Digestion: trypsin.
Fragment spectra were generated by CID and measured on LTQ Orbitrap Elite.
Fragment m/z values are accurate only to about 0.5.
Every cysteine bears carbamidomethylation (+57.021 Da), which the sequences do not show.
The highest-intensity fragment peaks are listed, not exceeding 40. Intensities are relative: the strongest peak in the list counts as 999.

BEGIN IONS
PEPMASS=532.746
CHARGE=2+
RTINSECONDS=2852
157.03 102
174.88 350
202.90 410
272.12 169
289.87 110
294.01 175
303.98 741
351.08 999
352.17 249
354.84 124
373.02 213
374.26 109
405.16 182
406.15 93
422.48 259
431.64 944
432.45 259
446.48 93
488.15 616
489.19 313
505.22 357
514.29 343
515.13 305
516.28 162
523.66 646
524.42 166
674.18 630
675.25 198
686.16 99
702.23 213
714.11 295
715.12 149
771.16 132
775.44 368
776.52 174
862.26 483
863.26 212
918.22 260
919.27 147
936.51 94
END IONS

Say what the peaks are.
a2 = 174.88 | b2 = 202.90 | b3 = 289.87 | y2 = 294.01 | y3 = 351.08 | y3 isotope = 352.17 | b4-H2O = 373.02 | y7++ = 431.64 | y4 = 488.15 | p-H2O++ = 523.66 | y5 = 674.18 | y5 isotope = 675.25 | a6 = 686.16 | b6 = 714.11 | b6 isotope = 715.12 | b7 = 771.16 | y6 = 775.44 | y6 isotope = 776.52 | y7 = 862.26 | y7 isotope = 863.26 | b8 = 918.22 | b8 isotope = 919.27

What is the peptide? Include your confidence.
SDSTWHGFK
Match confidence: firm

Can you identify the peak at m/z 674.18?
At m/z 674.18 the ion is y5, which denotes the last 5 residues (WHGFK), charge 1+.